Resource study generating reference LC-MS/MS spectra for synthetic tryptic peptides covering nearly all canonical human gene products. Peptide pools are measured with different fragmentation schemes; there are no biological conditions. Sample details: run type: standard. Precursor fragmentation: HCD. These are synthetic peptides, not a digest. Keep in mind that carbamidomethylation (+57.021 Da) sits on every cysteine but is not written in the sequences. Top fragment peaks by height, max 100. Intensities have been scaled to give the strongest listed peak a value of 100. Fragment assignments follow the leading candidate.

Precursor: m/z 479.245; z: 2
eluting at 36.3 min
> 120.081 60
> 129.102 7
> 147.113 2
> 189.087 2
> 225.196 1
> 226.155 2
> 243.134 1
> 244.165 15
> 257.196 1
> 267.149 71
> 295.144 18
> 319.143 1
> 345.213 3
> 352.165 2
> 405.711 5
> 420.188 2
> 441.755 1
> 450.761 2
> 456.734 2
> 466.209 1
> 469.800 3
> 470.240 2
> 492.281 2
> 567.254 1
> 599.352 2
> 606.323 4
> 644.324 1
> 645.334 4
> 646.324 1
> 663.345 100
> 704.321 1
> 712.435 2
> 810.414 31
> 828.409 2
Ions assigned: y_1 at 147.113; y_2 at 244.165; y_3 at 345.213; y_4 at 492.281; y_5 at 606.323; y_6 at 663.345; y_7 at 810.414; y_7++ at 405.711; b_2 at 295.144; b_3 at 352.165; b_4 at 466.209; y_1-H2O at 129.102; y_2-H2O at 226.155; y_6-H2O at 645.334; y_6-NH3 at 646.324; a_2 at 267.149; p-H2O++ at 470.240; internal FGN at 319.143; internal GNFT at 420.188; F immonium at 120.081
Match: FFGNFTPK
How sure: 0.99
Modified residues: none | Cleavages seen: 7 of 7 | Observed mass: 956.475 Da | Stretches of unproven order: none